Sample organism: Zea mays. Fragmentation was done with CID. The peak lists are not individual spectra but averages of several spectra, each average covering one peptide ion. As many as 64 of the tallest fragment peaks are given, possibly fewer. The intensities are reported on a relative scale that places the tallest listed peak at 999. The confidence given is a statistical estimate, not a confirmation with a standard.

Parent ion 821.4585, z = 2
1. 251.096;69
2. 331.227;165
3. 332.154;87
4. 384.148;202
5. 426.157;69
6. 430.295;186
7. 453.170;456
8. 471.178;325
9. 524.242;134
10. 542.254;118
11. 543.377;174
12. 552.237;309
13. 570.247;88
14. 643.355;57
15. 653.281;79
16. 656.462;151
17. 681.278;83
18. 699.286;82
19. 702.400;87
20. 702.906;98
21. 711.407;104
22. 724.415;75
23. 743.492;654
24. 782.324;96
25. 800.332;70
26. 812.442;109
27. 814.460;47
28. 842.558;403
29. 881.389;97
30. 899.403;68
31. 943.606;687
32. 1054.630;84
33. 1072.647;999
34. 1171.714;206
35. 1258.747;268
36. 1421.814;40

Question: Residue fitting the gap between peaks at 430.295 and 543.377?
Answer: Peak-to-peak difference 113.082; matches leucine or isoleucine (L/I), residue mass 113.084.

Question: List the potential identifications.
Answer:
1. GYYSVETVSLLVALK (0.99)

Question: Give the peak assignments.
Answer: 251.096 YS internal; 331.227 y3+; 384.148 b3+; 430.295 y4+; 453.170 b4-H2O+; 471.178 b4+; 542.254 a5+; 543.377 y5+; 552.237 b5-H2O+; 570.247 b5+; 656.462 y6+; 681.278 b6-H2O+; 699.286 b6+; 702.400 y13-H2O++; 702.906 y13-H2O++ iso1; 711.407 y13++; 743.492 y7+; 782.324 b7-H2O+; 800.332 b7+; 812.442 precursor-H2O++; 842.558 y8+; 881.389 b8-H2O+; 899.403 b8+; 943.606 y9+; 1054.630 y10-H2O+; 1072.647 y10+; 1171.714 y11+; 1258.747 y12+; 1421.814 y13+

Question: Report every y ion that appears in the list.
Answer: y3, y4, y5, y6, y7, y8, y9, y10, y11, y12 and y13.

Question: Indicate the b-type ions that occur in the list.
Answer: b3, b4, b5, b6, b7 and b8.

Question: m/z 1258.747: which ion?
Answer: For m/z 1258.747, the assignment is y12+: the last 12 residues (SVETVSLLVALK), charge 1+.